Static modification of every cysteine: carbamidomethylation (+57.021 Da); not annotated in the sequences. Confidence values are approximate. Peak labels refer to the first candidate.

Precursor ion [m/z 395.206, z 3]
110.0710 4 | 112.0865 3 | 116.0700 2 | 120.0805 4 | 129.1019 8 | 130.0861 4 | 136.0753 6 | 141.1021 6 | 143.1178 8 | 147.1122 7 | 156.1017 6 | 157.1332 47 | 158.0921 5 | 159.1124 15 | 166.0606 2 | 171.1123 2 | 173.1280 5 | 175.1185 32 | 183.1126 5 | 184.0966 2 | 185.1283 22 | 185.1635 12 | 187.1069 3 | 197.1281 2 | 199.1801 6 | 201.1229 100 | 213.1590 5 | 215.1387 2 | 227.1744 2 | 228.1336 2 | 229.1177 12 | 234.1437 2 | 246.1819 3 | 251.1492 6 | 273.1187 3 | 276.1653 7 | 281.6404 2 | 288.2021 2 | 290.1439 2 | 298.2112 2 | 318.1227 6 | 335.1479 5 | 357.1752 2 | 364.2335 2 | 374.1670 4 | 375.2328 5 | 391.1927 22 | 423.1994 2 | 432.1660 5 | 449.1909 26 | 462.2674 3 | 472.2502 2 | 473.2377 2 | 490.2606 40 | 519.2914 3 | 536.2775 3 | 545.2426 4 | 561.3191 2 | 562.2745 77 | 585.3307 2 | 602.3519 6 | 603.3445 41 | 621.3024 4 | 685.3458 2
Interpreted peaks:
| m/z | ion |
|---|---|
| 175.1185 | y1 |
| 276.1653 | y2 |
| 375.2328 | y3 |
| 462.2674 | y4 |
| 519.2914 | y5 |
| 251.1492 | b2 |
| 364.2335 | b3 |
| 536.2775 | b5 |
| 158.0921 | y1-NH3 |
| 110.0710 | immonium H |
| 112.0865 | immonium R-NH3 |
Best hit: IHLGDEGSVTR
Reliability: good
Formula: C49H82N16O18
Calculated mass: 1182.5993 Da
Bonds covered: 8 of 10
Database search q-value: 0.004
Residues whose order the peaks leave open: I1-H2, G4-D5

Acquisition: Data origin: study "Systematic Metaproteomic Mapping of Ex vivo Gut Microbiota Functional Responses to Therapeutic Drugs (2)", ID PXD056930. Experimental condition: organism: human gut metagenome; material: feces (ex vivo cultured gut microbiota). Proteins were subjected to digestion with trypsin. Note that the data were acquired on Orbitrap Exploris 480 with HCD fragmentation.